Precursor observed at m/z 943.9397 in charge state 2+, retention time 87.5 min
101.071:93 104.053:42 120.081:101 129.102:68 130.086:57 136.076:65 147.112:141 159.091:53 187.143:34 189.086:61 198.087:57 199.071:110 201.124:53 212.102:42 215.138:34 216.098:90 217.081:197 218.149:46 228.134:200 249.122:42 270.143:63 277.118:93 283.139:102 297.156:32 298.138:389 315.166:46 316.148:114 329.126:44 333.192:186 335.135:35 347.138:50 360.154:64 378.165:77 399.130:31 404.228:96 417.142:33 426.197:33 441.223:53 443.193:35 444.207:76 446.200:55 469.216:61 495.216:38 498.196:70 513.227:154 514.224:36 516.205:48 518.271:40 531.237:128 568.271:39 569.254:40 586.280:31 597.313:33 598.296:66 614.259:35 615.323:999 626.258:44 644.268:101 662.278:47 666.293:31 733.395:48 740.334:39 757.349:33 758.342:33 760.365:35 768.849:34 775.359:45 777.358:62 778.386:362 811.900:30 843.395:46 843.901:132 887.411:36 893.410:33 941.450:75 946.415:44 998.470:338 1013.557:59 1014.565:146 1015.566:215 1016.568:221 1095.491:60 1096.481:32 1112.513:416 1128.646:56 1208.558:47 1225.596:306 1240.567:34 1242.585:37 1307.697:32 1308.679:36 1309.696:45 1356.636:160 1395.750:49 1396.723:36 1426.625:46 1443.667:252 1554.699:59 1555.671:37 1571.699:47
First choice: DTVQSMLNGYYPNAWK, confident
Molecular formula: C85H123N21O26S; Monoisotopic mass: 1885.8669 Da; Precursor error: -1.1 ppm; Bonds covered: 14 of 15; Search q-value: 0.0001
Fragment matches:
101.071  imm(Q)
104.053  imm(M)
129.102  y1-H2O
130.086  y1-NH3
136.076  imm(Y)
147.112  y1
159.091  imm(W)
189.086  a2
198.087  internal-QS-H2O
199.071  b2-H2O
201.124  internal-TV
212.102  internal-PN
216.098  internal-QS
217.081  b2
228.134  internal-VQ
283.139  internal-PNA
297.156  internal-VQS-H2O
298.138  b3-H2O
315.166  internal-VQS
316.148  b3
329.126  internal-QSM-H2O
333.192  y2
335.135  internal-NGY
347.138  internal-QSM
404.228  y3
426.197  b4-H2O
444.207  b4
446.200  internal-YPNA
469.216  internal-PNAW
498.196  internal-NGYY
513.227  b5-H2O
518.271  y4
531.237  b5
598.296  y5-NH3
615.323  y5
644.268  b6-H2O
662.278  b6
757.349  b7-H2O
758.342  b7-NH3
775.359  b7
777.358  y13-H2O(2+)
778.386  y6
941.450  y7
998.470  y8
1095.491  y9-NH3
1112.513  y9
1225.596  y10
1356.636  y11
1443.667  y12

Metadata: Sample source (organism): Marchantia polymorpha. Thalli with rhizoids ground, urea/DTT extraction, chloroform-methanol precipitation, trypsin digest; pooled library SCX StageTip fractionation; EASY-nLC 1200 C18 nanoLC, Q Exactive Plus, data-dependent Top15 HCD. The sample: run type: fraction series; material: thallus with rhizoids; pooled conditions: Tak-1, Tak-2, Mpfer-1, Mpmri-1; extract: strong cation exchange fractionation; fraction: SCX fraction 6. Proteins were proteolysed with trypsin. Recorded with HCD fragmentation (instrument: Q Exactive Plus).